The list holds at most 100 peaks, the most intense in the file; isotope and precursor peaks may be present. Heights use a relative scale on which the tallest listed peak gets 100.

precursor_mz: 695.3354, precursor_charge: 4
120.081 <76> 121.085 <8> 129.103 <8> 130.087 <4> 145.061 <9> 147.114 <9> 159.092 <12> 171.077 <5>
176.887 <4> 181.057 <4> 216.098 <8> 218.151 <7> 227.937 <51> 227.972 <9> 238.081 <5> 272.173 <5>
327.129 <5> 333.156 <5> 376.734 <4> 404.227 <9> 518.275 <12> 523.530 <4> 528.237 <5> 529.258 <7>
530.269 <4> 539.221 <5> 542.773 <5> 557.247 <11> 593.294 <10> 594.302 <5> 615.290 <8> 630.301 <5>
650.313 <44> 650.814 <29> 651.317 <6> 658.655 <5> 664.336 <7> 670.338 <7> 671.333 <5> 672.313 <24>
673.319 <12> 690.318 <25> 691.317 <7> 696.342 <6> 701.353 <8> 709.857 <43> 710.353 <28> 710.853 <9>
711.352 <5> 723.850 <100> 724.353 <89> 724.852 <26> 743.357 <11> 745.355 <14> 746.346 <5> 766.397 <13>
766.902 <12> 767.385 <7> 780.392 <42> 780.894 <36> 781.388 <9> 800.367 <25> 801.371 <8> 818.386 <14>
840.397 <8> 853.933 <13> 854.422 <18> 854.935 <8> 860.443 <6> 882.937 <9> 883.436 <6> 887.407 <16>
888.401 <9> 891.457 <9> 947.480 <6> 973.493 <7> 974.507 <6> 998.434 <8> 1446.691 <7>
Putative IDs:
1) SGAFGHLFRPDNFIFGQSGAGN(-nh3)NWAK, probability 65%
2) SGAFGHLFRPDNFIFGQSGAGNN(-nh3)WAK, probability 10%
3) none of these, probability 25%
Positional isomers that this scan does not fully resolve.
Measured neutral mass: 2777.312 Da
Fragment annotation for the leading candidate: y1 = 147.114, y2 = 218.151, y3 = 404.227, y4 = 518.275, y5 = 615.290, y6 = 672.313, y7 = 743.357, y8 = 800.367, y9 = 887.407, b2 = 145.061, b3 = 216.098, b6 = 557.247, b7 = 670.338, b9 = 973.493, b11(2+) = 593.294, b12(2+) = 650.313, b13 = 1446.691, b13(2+) = 723.850, b14(2+) = 780.392, b15(2+) = 853.933, y1-H2O = 129.103, y1-NH3 = 130.087, y10-NH3 = 998.434, y11-NH3(2+) = 528.237, int. PDN = 327.129, int. FGQ = 333.156, imm. F = 120.081, imm. W = 159.092, imm. F M+1 = 121.085, b12(2+) M+1 = 650.814, b12(2+) M+2 = 651.317, y6 M+1 = 673.319, b13(2+) M+1 = 724.353, b13(2+) M+2 = 724.852, b14(2+) M+1 = 780.894, y8 M+1 = 801.371

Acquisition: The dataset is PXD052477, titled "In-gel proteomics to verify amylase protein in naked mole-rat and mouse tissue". The study's record names Mus musculus and Heterocephalus glaber. The sample: extract: in-gel tryptic digest. Proteolysis: trypsin. How were the spectra acquired? On Orbitrap Exploris 480, using HCD.